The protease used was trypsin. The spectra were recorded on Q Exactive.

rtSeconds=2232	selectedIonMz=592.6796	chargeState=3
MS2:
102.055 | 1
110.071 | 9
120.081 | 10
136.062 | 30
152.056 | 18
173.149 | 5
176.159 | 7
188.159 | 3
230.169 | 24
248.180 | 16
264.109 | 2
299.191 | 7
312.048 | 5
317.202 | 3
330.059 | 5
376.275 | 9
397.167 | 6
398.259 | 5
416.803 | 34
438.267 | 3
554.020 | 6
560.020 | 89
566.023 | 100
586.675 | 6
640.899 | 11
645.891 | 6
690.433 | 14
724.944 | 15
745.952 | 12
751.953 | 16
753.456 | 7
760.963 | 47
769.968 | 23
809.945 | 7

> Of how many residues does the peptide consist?
Residue count: 9.

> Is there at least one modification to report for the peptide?
Yes (a TMT 6/10/11-plex tag on the N-terminus, phosphorylation on S1, a TMT 6/10/11-plex tag on K7 and a TMT 6/10/11-plex tag on K9).

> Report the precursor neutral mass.
In daltons, 1775.017, from (m/z − 1.00728) × 3.

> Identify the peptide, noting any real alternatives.
(+229.16)-S(+79.97)VVSFDK(+229.16)VK(+229.16)
Posterior probability: 95%

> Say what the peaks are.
[(376.28, "y1"), (416.80, "y3 2+"), (640.90, "y7 2+"), (690.43, "y8 2+"), (397.17, "b1"), (398.26, "b2-H3PO4"), (560.02, "precursor-H3PO4 3+"), (586.68, "precursor-H2O 3+"), (120.08, "immonium F"), (230.17, "intact tag")]

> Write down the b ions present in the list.
b1.

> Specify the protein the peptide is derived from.
Scaffold attachment factor B1 (SAFB, Q15424), residues 601 to 609.